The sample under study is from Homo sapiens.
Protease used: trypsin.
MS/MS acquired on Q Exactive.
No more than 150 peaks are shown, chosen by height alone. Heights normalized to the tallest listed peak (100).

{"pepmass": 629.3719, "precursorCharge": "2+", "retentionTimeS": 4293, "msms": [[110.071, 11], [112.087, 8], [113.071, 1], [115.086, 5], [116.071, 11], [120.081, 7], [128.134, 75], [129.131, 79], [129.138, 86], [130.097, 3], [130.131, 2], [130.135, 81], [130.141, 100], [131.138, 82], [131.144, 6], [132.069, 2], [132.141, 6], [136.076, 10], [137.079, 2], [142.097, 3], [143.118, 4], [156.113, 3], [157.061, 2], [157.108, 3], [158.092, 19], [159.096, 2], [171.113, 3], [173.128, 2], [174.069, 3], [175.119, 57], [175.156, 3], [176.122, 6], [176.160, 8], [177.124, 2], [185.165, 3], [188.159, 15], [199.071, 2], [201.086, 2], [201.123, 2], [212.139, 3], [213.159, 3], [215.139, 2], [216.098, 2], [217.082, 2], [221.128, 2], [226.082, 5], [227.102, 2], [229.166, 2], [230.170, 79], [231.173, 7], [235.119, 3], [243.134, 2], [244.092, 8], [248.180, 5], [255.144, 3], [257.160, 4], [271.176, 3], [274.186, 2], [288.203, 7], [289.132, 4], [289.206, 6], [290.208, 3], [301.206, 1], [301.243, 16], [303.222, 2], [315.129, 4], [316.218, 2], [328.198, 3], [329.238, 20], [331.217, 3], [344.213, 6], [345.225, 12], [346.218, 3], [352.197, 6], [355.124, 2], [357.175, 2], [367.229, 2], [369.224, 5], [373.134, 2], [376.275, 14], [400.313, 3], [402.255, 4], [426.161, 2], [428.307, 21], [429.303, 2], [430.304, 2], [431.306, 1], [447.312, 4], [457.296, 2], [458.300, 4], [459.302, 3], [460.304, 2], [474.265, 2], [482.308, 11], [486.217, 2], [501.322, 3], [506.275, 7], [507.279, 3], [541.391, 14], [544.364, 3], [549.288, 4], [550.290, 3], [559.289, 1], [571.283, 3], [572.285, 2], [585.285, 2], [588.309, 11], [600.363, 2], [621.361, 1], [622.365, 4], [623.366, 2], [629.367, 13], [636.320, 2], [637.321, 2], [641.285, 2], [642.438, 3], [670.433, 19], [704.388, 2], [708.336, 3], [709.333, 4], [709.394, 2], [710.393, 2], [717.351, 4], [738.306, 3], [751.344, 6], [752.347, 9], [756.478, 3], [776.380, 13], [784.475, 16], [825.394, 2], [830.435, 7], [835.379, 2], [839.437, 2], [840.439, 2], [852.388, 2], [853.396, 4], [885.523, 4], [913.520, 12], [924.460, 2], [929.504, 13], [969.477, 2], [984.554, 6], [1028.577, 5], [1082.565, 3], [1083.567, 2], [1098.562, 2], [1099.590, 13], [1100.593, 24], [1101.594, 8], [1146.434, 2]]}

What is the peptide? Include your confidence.
1. (+229.16)-VVLENEAVR | near certain, 99%

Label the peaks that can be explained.
mz,ion
112.087,immonium R-NH3
128.134,reporter ion
129.131,reporter ion
129.138,reporter ion
130.131,reporter ion
130.135,reporter ion
130.141,reporter ion
131.138,reporter ion
131.144,reporter ion
132.141,reporter ion 13C
157.108,y1-H2O
158.092,y1-NH3
159.096,y1-NH3 13C
175.119,y1
176.122,y1 13C
177.124,y1 13C2
230.170,tag ion
231.173,tag ion 13C
257.160,y2-NH3
274.186,y2
301.243,a1
315.129,internal NEA
328.198,y3-NH3
329.238,b1
345.225,y3
355.124,internal ENE-H2O
357.175,internal LEN
373.134,internal ENE
400.313,a2
428.307,b2
474.265,y4
486.217,internal LENE
541.391,b3
571.283,y5-NH3
572.285,y5-NH3 13C
588.309,y5
629.367,parent 2+
642.438,a4
670.433,b4
717.351,y6
756.478,a5
784.475,b5
830.435,y7
885.523,a6
913.520,b6
929.504,y8
984.554,b7

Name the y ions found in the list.
y1, y2, y3, y4, y5, y6, y7 and y8.

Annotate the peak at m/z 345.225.
The signal at m/z 345.225 is annotated y3: the last 3 residues (AVR), charge 1+.

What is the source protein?
Coatomer subunit gamma-2 (COPG2, Q9UBF2), residues 480 to 488.